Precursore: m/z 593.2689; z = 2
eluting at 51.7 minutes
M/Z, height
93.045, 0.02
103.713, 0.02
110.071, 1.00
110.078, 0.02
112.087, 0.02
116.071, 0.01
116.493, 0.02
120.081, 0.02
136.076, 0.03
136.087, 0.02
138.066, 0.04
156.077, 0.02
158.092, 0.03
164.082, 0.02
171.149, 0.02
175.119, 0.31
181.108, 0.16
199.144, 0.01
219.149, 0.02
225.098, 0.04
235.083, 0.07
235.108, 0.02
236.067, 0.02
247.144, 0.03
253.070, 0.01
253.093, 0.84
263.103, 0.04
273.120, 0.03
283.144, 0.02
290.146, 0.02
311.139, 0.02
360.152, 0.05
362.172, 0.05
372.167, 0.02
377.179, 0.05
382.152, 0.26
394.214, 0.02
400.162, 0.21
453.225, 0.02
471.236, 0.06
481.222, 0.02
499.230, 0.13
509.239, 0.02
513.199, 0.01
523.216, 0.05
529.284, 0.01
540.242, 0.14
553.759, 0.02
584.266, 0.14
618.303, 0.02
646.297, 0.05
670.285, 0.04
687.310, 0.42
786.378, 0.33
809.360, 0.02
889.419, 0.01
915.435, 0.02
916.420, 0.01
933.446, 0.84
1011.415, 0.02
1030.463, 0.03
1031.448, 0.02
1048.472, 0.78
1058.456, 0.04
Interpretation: HDFVFYSDR
Probability: 0.99
Runners-up: none close
Chemical formula: C55H72N14O16 | Matched intensity: 93% | Backbone bonds with an ion: 8 of 8 | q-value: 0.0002 | Observed mass: 1184.523 Da
What each peak is: 175.12 is y(1) +R, 290.15 is y(2) +D, 377.18 is y(3) +S, 540.24 is y(4) +Y, 687.31 is y(5) +F, 786.38 is y(6) +V, 933.45 is y(7) +F, 1048.47 is y(8) +D, 253.09 is b(2) +HD, 400.16 is b(3) +F, 499.23 is b(4) +V, 646.30 is b(5) +F, 809.36 is b(6) +Y, 1011.42 is b(8) +SD, 158.09 is y(1)-17, 273.12 is y(2)-17, 360.15 is y(3)-17, 523.22 is y(4)-17, 670.29 is y(5)-17, 915.44 is y(7)-18, 916.42 is y(7)-17, 1030.46 is y(8)-18, 1031.45 is y(8)-17, 235.08 is b(2)-18, 382.15 is b(3)-18, 481.22 is b(4)-18, 225.10 is a(2), 372.17 is a(3), 471.24 is a(4), 618.30 is a(5), 584.27 is precursor-18^2+, 219.15 is internal FV-28, 235.11 is internal DF-28, 247.14 is internal FV, 263.10 is internal DF, 283.14 is internal FY-28, 311.14 is internal FY, 362.17 is internal DFV, 394.21 is internal FVF, 509.24 is internal DFVF, 513.20 is internal FYSD, 110.07 is imm(H), 112.09 is imm(R-17), 120.08 is imm(F), 136.08 is imm(Y)

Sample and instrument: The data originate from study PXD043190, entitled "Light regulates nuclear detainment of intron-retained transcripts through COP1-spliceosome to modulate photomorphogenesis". Organism(s): Arabidopsis thaliana. Protease: trypsin. Tandem mass spectra were obtained on Orbitrap Fusion by means of HCD fragmentation.